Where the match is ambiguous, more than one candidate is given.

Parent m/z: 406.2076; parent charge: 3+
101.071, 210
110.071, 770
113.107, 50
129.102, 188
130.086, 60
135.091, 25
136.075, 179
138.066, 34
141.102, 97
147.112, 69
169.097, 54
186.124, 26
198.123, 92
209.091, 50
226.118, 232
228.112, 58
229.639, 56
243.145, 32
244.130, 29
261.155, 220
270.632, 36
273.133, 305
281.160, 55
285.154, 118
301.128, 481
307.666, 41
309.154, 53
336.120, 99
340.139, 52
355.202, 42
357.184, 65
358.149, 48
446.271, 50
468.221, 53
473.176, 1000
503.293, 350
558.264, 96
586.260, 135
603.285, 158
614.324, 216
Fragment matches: y1 +K 147.112 | y2 +N 261.155 | y3 +K(cam) 446.271 | y4 +G 503.293 | b2 +HY 301.128 | b3 +G 358.149 | b4 +D 473.176 | b5 +L 586.260 | y1-H2O 129.102 | y1-NH3 130.086 | y2-H2O 243.145 | y2-NH3 244.130 | y5-NH3 614.324 | y5-NH3++ 307.666 | b3-H2O 340.139 | a2 273.133 | a5 558.264 | int. YGD 336.120 | int. GK(cam)N 357.184 | imm(Q) 101.071 | imm(H) 110.071 | imm(Y) 136.075
Top candidate: HYGDLQGK(cam)NK
Chance of being right: 90%
Modifications: carbamidomethylation on K8; Share of listed intensity explained: 78%; Bonds covered: 8 of 9; Source protein: phosphoglycerate mutase (2,3-diphosphoglycerate-dependent) (DASC09_027150, A0AAV5QM16); Stretches of unproven order: H1-Y2

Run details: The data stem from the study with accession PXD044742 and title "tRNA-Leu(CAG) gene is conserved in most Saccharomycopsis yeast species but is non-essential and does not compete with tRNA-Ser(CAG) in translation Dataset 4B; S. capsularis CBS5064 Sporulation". Sampled organism(s): Saccharomycopsis capsularis. Cells scraped from sporulation plates; PreOmics iST lysis, reduction, alkylation, LysC/trypsin digestion, with or without iST fractionation; C18 nanoLC (60 or 180 min) on Q Exactive, data-dependent top-12 HCD. Sample details: strain: CBS 5064; material: cells; treatment: sporulation conditions; medium: YM agar; time: 24 days at 25 °C. Proteolysis was carried out with trypsin. The mass spectrometer used for acquisition was Q Exactive. Where isotope peaks gave a fragment's charge, it was converted to its singly charged m/z.